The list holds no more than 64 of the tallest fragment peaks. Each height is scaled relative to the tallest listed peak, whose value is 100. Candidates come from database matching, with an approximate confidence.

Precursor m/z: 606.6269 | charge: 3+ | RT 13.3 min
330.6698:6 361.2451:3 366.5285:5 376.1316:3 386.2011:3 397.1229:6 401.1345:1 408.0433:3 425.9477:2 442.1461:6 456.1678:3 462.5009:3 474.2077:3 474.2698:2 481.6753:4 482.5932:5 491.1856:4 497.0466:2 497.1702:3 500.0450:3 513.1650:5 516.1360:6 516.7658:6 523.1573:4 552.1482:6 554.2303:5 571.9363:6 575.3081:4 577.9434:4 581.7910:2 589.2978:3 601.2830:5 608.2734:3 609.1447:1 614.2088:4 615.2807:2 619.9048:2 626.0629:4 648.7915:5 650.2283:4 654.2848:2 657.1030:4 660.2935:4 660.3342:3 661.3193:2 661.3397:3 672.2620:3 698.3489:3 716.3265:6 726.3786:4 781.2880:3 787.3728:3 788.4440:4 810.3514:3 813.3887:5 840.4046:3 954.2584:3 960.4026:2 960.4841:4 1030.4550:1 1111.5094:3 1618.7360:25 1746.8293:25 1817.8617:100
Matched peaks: 474.2698 y4+; 589.2978 y5+ +N(deam); 660.3342 y6+ +A; 330.6698 y6++; 960.4841 y9+ +GDK; 1618.7360 y16+; 1746.8293 y17+ +K; 386.2011 b4+; 601.2830 b6+ +TN; 787.3728 b8+ +AD; 1030.4550 b11+ +AGD; 615.2807 b13++ +KA; 813.3887 b17-H2O++; 1817.8617 p+
ID: AKGETNADAGDKAN(deam)DAIR
Assignment confidence: 98%
Modifications: deamidation on N14; Molecular formula: C72H120N24O31; Precursor mass error: +2.1 ppm; Explained intensity: 50%; Bonds covered: 10 of 17; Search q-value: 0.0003; Protein: NAD-specific glutamate dehydrogenase GdhZ (gdhZ, A0A0H3C571); Species: Caulobacter vibrioides; Measured neutral mass: 1816.859 Da; Residues the ladder does not order: G3-E4, T5-N6, A7-D8, G10-D11, D15-R18

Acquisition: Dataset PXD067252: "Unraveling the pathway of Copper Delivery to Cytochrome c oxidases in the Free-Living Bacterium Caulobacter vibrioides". The sample is from Caulobacter vibrioides NA1000. Sample details: strain: NA1000; material: whole cells. The digesting enzyme was trypsin. Spectra were acquired on timsTOF Pro.